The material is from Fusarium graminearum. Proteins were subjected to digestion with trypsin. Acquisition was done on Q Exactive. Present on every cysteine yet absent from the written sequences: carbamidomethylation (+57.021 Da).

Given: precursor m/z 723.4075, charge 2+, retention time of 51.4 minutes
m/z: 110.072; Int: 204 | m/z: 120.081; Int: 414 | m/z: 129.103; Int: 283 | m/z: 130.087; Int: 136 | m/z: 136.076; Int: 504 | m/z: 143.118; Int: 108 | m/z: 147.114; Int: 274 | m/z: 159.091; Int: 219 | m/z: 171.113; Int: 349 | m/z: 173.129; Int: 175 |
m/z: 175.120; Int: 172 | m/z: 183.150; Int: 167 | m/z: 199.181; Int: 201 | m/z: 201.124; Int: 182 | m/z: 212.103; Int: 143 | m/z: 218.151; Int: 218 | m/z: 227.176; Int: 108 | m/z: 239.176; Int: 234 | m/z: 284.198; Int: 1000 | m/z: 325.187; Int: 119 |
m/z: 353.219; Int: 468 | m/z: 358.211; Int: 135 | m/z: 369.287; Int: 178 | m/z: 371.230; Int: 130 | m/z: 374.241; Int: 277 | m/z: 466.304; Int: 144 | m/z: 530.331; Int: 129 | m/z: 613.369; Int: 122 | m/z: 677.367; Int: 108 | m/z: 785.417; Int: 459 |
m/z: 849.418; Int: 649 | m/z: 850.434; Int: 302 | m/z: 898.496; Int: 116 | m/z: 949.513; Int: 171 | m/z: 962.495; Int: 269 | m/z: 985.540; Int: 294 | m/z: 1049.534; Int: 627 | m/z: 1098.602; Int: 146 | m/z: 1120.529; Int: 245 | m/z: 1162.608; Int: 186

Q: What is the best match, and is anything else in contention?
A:
1. IGLLSIGDM[+15.9949]GVGVAK: 0.99

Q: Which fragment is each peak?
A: 284.198 b3, 849.418 y9, 1049.534 y11, 785.417 y9-CH4SO, 171.113 b2, 985.540 y11-CH4SO, 129.103 y1-H2O, 374.241 y4, 147.114 y1, 962.495 y10, 218.151 y2, 199.181 int. LL-CO, 1162.608 y12, 201.124 y2-NH3, 466.304 b5-H2O, 130.087 y1-NH3, 371.230 int. GLLS, 530.331 y6, 613.369 y7-CH4SO, 898.496 y10-CH4SO, 677.367 y7, 227.176 int. LL, 143.118 a2